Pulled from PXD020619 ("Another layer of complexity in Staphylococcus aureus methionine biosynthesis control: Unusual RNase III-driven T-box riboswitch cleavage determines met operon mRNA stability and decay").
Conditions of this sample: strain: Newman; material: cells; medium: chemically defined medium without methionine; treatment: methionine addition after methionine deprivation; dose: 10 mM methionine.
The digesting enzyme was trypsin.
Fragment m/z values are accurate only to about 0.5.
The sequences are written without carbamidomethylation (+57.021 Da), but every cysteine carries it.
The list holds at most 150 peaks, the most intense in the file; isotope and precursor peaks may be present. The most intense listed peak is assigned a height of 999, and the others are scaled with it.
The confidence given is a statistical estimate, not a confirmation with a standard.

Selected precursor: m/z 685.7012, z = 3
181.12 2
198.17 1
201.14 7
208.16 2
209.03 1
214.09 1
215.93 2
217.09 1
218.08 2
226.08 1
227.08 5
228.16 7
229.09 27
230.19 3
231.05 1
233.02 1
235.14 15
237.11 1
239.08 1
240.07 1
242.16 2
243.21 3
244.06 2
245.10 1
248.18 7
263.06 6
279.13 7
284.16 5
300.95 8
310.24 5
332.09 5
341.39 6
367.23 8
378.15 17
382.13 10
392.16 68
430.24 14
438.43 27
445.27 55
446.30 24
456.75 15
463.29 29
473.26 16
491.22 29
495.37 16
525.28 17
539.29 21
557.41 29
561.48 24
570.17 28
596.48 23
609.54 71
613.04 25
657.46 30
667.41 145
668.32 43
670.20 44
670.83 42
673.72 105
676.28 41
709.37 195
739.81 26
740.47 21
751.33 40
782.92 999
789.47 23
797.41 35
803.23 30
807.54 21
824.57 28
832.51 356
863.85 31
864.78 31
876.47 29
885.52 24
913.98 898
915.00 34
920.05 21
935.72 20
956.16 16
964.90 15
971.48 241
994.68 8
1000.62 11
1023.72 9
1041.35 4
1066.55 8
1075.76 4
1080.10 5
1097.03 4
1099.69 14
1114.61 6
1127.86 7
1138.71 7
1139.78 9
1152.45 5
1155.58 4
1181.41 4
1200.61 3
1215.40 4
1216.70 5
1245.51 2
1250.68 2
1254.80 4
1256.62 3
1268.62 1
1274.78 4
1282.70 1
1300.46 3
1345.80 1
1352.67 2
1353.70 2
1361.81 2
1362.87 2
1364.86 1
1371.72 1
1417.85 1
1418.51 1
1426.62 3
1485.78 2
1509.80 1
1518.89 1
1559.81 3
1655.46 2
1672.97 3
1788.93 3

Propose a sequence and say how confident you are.
IDYVFADELLSHVSPTIK[+8.0142]
Reliability: 99%

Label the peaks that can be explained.
229.09	b2
392.16	b3
463.29	a4
491.22	b4
673.72	y12^2
709.37	b6 or y13^2
782.92	y14^2
789.47	y7
832.51	y15^2
876.47	y8
885.52	b16-18^2
913.98	y16^2
971.48	y17^2

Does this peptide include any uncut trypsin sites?
The peptide contains none.

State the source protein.
Formimidoylglutamase (hutG, A6QJH5), residues 207 to 224.

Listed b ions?
b2, b3 and b4.

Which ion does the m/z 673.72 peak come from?
Peak m/z 673.72 -> y12^2: the last 12 residues (DELLSHVSPTIK), charge 2+.